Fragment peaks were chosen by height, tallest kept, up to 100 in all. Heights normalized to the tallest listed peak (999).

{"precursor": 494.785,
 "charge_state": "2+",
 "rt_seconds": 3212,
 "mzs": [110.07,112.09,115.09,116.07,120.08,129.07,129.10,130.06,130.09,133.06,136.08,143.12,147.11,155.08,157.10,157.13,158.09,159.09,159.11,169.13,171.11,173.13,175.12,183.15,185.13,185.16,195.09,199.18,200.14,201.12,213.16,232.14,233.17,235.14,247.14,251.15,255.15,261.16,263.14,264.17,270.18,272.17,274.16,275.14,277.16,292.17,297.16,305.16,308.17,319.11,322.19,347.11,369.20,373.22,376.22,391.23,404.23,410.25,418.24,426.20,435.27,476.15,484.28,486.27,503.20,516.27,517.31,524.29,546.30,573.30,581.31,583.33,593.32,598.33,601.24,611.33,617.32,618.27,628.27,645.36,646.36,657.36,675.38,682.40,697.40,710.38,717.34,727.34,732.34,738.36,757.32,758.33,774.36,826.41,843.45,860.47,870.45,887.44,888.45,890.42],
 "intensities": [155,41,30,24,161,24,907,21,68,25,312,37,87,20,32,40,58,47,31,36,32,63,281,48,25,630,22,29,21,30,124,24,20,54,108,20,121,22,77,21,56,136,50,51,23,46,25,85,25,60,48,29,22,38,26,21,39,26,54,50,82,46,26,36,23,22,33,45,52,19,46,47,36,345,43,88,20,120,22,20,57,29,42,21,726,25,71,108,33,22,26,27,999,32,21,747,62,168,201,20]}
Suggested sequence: KYVYLFR (99%)
Modified residues: none; Calculated monoisotopic mass: 987.5542 Da; Cleavages seen: 6 of 6; Protein: Pyruvate, phosphate dikinase (GQ588_03370, A0A857DGC1); Organism: Dehalobacter restrictus; Neutral mass: 987.555 Da; Order taken from the database: none
Labelled peaks: immonium R-NH3 (112.09), immonium F (120.08), immonium Y (136.08), y1-NH3 (158.09), y1 (175.12), a2 (264.17), b2-H2O (274.16), b2-NH3 (275.14), b2 (292.17), y2-NH3 (305.16), y2 (322.19), b3-H2O (373.22), VYL internal (376.22), b3 (391.23), y3-NH3 (418.24), YVY internal (426.20), y3 (435.27), precursor-NH3^2 (486.27), y4-NH3 (581.31), y4 (598.33), y5 (697.40), y6-NH3 (843.45), y6 (860.47)

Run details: Species: Dehalobacter restrictus. Proteins were digested with trypsin. The fragmentation method was HCD, and the measurements were made on Orbitrap Exploris 480.